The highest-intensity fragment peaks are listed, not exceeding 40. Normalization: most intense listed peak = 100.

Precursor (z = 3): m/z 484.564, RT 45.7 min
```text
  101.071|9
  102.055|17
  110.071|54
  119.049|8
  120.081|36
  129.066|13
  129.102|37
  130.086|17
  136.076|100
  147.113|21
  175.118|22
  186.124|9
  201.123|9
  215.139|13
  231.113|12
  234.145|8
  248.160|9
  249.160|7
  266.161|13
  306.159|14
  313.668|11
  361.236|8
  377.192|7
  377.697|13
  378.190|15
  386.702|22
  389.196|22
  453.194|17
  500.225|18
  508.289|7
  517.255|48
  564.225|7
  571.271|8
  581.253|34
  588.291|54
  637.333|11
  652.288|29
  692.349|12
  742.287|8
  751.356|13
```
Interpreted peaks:
101.071 imm(Q)
102.055 imm(E)
110.071 imm(H)
136.076 imm(Y)
175.118 y(1)
266.161 b(2)
306.159 y(2)
361.236 b(3)-H2O
389.196 y(3)-CH4SO
453.194 y(3)
508.289 b(4)
517.255 y(4)-CH4SO
564.225 y(4)-NH3
581.253 y(4)
588.291 y(5)-CH4SO
637.333 b(5)
652.288 y(5)
751.356 y(6)-CH4SO
Top hit: HKLEEYAQM(+15.99)MR
Estimated probability: 80%
Could also be: HKLEEYAQMM(+15.99)R, probability 15%
Protein: UspA domain-containing protein (MEDL_14608, A0A8S3QYF4); Taxon: Mytilus edulis; Precursor neutral mass: 1450.670 Da

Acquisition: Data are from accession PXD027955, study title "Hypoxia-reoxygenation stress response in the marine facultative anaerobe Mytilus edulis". Derived from Mytilus edulis. Recorded for this sample: material: digestive gland mitochondria; extract: phosphoprotein enrichment; treatment: hypoxia-reoxygenation (10 min anoxia, 15 min reoxygenation). Digestion was done with trypsin. The instrument in this experiment was Q Exactive.